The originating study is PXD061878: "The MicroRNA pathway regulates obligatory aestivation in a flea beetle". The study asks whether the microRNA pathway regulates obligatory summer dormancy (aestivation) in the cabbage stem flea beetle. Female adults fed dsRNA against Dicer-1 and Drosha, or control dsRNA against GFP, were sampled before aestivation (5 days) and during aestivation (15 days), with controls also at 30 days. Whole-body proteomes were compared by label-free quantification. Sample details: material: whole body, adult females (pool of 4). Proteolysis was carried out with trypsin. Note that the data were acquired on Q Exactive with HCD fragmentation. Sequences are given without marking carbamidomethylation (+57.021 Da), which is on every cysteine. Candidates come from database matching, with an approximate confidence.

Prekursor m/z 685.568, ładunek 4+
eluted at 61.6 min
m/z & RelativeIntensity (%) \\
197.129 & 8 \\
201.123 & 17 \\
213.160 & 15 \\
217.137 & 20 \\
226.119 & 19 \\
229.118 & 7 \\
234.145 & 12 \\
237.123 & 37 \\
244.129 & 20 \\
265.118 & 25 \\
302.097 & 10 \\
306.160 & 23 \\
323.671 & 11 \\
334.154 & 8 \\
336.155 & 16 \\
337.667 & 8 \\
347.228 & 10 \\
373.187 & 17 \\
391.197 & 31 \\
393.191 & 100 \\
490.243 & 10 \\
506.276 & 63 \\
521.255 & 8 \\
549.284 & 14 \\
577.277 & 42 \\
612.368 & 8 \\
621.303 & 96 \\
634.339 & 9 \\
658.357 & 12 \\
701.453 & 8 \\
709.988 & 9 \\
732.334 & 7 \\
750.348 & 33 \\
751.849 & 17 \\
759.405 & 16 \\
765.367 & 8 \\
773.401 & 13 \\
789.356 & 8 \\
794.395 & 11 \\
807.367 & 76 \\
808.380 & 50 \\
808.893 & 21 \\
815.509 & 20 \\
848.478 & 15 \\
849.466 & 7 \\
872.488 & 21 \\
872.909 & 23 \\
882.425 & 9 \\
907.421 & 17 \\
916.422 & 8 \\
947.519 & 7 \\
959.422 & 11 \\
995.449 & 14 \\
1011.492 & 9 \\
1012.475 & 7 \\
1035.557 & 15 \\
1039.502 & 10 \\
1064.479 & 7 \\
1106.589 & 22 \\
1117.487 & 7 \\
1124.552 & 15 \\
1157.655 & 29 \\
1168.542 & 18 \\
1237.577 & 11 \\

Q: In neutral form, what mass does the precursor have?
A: It comes to 2738.243 Da, via (m/z − 1.00728) × 4.

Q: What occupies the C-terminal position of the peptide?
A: Arginine, i.e. R.

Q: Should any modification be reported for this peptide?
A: No, none to report.

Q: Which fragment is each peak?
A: y2 +MR = 306.160; y3 +S = 393.191; y4 +I = 506.276; y5 +D = 621.303; y6 +E = 750.348; y7 +G = 807.367; y9 +ST = 995.449; y11 +IE = 1237.577; b2 +DK = 244.129; b3 +F = 391.197; b4 +W = 577.277; b5++ +P = 337.667; b6 +V = 773.401; b12++ = 751.849; b13++ +I = 808.380; b14++ +E = 872.909; b15++ +S = 916.422; b19++ = 1117.487; y6-H2O = 732.334; y7-H2O = 789.356; b2-H2O = 226.119; b3-H2O = 373.187; b15-H2O++ = 907.421; a4 = 549.284; int. PV = 197.129; int. DI = 229.118; int. GED = 302.097; int. FW = 334.154

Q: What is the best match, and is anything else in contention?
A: DKFWPVVCEHFGIESTGEDISMR
Assignment confidence: firm
Not ruled out: nothing close
Another precursor seems to contribute: TVHPMAQLSAAVTILSAESK (3+), giving b2 = 201.123; y2 = 234.145; y5 = 521.255; y6 = 634.339; b7 = 765.367; y8 = 848.478